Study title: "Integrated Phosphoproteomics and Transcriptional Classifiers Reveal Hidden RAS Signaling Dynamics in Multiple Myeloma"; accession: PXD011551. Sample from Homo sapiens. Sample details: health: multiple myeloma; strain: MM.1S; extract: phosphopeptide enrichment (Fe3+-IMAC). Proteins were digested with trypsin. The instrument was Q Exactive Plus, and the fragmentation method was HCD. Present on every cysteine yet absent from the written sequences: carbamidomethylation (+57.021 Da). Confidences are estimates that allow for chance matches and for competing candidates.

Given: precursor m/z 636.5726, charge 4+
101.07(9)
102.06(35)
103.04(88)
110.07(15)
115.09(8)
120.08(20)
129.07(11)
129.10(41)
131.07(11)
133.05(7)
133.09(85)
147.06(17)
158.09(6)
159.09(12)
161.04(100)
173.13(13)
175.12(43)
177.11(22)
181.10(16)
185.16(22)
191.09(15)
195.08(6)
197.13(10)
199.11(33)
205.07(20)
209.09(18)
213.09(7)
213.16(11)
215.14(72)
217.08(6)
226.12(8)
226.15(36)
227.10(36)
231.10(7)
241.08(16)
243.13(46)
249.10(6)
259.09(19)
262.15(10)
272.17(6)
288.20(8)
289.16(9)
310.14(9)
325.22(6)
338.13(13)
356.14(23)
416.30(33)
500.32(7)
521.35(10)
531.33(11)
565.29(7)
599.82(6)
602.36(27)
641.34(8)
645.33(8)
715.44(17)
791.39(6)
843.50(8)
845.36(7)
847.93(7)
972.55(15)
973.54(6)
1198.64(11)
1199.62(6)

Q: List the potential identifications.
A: {"LEEPEEPKVLT(+79.97)PEEQLADKLR": "99%"}

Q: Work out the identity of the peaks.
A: 101.07 immonium Q, 102.06 immonium E, 158.09 y_1-NH3, 175.12 y_1, 215.14 a_2, 243.13 b_2, 288.20 y_2, 325.22 internal PKV, 338.13 internal EEP-H2O, 356.14 internal EEP, 416.30 y_3, 599.82 y_10 2+, 602.36 y_5, 641.34 y_11-H3PO4 2+, 715.44 y_6, 843.50 y_7, 972.55 y_8, 1198.64 y_10

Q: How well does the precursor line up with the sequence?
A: Compared with the calculated m/z (636.5715), the error amounts to +1.8 ppm.

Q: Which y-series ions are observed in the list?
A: y1, y2, y3, y5, y6, y7, y8 and y10.